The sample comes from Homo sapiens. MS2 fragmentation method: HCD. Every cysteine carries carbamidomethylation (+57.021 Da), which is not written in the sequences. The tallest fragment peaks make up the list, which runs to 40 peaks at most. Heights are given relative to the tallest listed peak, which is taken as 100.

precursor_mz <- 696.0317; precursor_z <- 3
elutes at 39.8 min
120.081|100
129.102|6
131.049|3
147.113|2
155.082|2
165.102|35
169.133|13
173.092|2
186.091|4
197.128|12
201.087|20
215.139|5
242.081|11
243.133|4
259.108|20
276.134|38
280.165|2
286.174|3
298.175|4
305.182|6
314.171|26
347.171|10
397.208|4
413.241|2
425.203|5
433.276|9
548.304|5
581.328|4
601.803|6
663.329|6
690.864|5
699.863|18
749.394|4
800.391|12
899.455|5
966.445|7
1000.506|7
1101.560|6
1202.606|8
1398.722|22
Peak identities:
147.11 → y1 +K
305.18 → y3 +GT
433.28 → y4 +K
548.30 → y5 +D
663.33 → y6 +D
800.39 → y7 +H
899.46 → y8 +V
1000.51 → y9 +T
1101.56 → y10 +T
1202.61 → y11 +T
601.80 → y11^2+
1398.72 → y13 +PV
699.86 → y13^2+
749.39 → y14^2+ +V
276.13 → b2 +FQ
347.17 → b3 +A
129.10 → y1-H2O
690.86 → y13-H2O^2+
259.11 → b2-NH3
169.13 → int(VP-CO)
173.09 → int(AE-CO)
197.13 → int(VP)
201.09 → int(AE)
215.14 → int(EI-CO)
243.13 → int(EI)
280.17 → int(PVT-H2O)
298.18 → int(PVT)
314.17 → int(AEI)
413.24 → int(AEIV)
120.08 → imm(F)
ID: FQAEIVPVTTTVHDDKGTK (prob. 99%)
Modified residues: none | From protein: 3-ketoacyl-CoA thiolase, peroxisomal (ACAA1, P09110) | Residues: 219-237 | Precursor neutral mass: 2085.073 Da